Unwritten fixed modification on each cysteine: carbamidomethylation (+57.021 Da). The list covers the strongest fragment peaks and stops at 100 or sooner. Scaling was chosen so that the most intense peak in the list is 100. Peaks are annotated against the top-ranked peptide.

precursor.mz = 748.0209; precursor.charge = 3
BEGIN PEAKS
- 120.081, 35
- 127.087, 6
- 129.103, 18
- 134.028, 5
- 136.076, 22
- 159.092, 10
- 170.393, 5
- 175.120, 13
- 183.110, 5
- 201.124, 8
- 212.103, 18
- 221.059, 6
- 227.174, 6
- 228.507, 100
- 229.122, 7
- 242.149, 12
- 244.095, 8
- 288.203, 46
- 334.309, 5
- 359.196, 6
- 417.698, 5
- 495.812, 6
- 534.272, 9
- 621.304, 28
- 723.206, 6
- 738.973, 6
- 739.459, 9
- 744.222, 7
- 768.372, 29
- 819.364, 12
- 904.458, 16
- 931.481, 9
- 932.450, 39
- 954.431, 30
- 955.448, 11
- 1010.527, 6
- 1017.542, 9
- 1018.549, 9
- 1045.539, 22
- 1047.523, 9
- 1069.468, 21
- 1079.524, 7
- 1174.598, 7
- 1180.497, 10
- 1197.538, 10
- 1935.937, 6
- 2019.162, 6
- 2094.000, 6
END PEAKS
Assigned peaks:
| m/z | ion |
|---|---|
| 175.120 | y1 |
| 288.203 | y2 |
| 534.272 | y4 |
| 621.304 | y5 |
| 768.372 | y6 |
| 954.431 | y8 |
| 1069.468 | y9 |
| 1197.538 | y10 |
| 819.364 | b7 |
| 932.450 | b8 |
| 1045.539 | b9 |
| 1180.497 | y10-NH3 |
| 904.458 | a8 |
| 1017.542 | a9 |
| 201.124 | int SL |
| 242.149 | int LQ |
| 244.095 | int QD |
| 120.081 | Imm-F |
| 1018.549 | a9 M+1 |
Match: CSVIR[Deamidated]DSLLQDGEFSMDLR, 0.30

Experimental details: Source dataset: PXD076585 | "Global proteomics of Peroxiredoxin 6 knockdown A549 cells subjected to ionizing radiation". Organism of origin: Homo sapiens. Sample details: strain: A549; material: cells. The digesting enzyme was trypsin. Tandem mass spectra were obtained on Orbitrap Exploris 480 by means of HCD fragmentation.